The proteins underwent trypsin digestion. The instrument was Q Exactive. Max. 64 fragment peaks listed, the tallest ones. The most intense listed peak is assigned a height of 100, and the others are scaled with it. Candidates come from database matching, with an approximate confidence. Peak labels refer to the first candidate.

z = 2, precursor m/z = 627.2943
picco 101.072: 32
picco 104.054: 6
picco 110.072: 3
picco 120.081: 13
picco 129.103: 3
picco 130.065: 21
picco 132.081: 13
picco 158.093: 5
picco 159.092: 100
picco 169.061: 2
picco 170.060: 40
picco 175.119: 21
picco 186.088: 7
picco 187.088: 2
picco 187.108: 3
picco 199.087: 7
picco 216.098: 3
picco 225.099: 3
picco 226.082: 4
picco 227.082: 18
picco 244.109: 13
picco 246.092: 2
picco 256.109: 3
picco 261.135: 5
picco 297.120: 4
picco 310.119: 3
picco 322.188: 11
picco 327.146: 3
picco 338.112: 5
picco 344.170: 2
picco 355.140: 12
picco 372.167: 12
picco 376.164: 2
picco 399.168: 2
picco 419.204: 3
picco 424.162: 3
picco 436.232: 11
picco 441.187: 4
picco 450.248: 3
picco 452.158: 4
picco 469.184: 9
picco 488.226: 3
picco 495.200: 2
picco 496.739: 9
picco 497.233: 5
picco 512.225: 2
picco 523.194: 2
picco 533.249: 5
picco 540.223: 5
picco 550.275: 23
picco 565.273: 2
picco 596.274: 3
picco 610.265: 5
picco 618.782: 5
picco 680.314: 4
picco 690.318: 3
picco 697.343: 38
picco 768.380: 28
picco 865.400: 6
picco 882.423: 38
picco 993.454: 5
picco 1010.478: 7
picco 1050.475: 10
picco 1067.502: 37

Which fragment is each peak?
175.119	y1 +R
322.188	y2 +F
436.232	y3 +N
550.275	y4 +N
697.343	y5 +F
768.380	y6 +A
882.423	y7 +N
1010.478	y8 +Q
1067.502	y9 +G
244.109	b2 +WG
372.167	b3 +Q
158.093	y1-NH3
419.204	y3-NH3
533.249	y4-NH3
680.314	y5-NH3
865.400	y7-NH3
993.454	y8-NH3
497.233	y8-NH3++
1050.475	y9-NH3
355.140	b3-NH3
469.184	b4-NH3
540.223	b5-NH3
344.170	a3
618.782	p-NH3++
186.088	int. GQ
376.164	int. FNN
101.072	Q immonium
120.081	F immonium
159.092	W immonium

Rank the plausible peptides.
WGQNAFNNFR - 99%

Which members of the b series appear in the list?
b2 and b3.

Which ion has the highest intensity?
m/z 159.092: W immonium, the immonium ion of tryptophan.